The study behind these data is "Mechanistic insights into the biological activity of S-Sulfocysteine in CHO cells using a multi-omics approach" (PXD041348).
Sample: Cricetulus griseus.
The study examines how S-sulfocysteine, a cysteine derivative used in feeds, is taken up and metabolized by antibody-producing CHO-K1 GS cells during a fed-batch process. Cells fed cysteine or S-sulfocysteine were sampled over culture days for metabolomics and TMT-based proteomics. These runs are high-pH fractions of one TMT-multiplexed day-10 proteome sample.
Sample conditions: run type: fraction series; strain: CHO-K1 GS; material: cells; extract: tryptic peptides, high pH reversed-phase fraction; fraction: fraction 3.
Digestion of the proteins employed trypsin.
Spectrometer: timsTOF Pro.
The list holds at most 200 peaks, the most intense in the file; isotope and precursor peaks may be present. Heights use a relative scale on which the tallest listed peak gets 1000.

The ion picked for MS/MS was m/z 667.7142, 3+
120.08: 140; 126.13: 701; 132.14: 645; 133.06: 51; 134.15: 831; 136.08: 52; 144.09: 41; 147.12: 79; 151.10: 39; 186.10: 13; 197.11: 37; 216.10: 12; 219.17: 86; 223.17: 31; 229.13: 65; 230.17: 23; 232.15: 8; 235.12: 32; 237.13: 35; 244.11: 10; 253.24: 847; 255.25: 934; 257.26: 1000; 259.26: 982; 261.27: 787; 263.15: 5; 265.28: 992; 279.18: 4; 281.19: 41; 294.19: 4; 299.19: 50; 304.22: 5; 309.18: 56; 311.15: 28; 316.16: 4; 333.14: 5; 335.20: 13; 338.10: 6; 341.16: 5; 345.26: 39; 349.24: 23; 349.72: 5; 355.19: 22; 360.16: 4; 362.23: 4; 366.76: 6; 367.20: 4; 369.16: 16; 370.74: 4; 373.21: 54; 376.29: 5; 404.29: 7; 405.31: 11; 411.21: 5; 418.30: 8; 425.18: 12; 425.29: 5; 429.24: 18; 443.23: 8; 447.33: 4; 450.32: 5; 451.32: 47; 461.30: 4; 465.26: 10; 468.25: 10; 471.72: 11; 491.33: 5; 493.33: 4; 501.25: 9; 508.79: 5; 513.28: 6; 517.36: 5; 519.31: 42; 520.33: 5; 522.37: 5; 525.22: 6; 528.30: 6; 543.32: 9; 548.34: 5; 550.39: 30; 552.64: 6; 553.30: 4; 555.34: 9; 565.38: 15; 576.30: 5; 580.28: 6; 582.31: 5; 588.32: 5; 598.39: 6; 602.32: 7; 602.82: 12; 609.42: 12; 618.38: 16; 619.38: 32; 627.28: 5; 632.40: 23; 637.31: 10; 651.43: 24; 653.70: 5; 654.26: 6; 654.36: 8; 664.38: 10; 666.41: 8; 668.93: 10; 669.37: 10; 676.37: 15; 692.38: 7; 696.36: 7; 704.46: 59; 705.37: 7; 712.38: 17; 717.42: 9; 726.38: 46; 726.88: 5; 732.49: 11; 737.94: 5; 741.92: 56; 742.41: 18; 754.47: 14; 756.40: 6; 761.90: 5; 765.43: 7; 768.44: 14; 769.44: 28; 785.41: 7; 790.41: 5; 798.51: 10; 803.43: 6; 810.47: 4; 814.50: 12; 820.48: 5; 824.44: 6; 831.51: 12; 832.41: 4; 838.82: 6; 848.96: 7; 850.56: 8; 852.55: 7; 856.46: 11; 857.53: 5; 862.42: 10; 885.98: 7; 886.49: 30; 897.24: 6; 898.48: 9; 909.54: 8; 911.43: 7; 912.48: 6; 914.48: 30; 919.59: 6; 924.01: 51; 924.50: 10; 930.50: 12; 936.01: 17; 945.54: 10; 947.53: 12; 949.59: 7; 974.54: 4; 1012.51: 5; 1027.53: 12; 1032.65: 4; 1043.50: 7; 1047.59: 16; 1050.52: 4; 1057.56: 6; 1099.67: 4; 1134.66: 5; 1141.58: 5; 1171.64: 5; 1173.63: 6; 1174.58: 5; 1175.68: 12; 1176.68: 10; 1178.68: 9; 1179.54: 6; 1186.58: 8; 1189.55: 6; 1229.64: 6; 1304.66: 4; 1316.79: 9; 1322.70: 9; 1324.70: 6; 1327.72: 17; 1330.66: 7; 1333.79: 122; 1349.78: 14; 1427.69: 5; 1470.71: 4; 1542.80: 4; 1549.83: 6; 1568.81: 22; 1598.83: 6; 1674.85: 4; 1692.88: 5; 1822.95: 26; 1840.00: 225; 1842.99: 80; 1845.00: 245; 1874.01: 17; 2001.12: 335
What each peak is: 451.32 -> y1 +K[TMTpro] | 550.39 -> y2 +V | 651.43 -> y3 +T | 798.51 -> y4 +F | 528.30 -> y6^2 +QE | 692.38 -> y9^2 +GRD | 741.92 -> y10^2 +V | 404.29 -> b1 +[TMTpro]-V | 519.31 -> b2 +D | 618.38 -> b3 +V | 831.51 -> b5 +GR | 602.32 -> b8^2 +DQE | 726.38 -> b10^2 +FT | 909.54 -> y5-H2O | 790.41 -> y11-H2O^2 | 465.26 -> b6-NH3^2 | 1057.56 -> b7-NH3 | 376.29 -> a1 | 491.33 -> a2 | 120.08 -> imm(F) | 126.13 -> reporter | 132.14 -> reporter | 134.15 -> reporter | 726.88 -> b10^2 13C
ID: [TMTpro]-VDVGRDQEFTVK[TMTpro]
How sure: probable
Modified residues: a TMTpro tag on the N-terminus and a TMTpro tag on K12; Monoisotopic mass: 2000.1188 Da; Bonds covered: 9 of 11; Observed mass: 2000.121 Da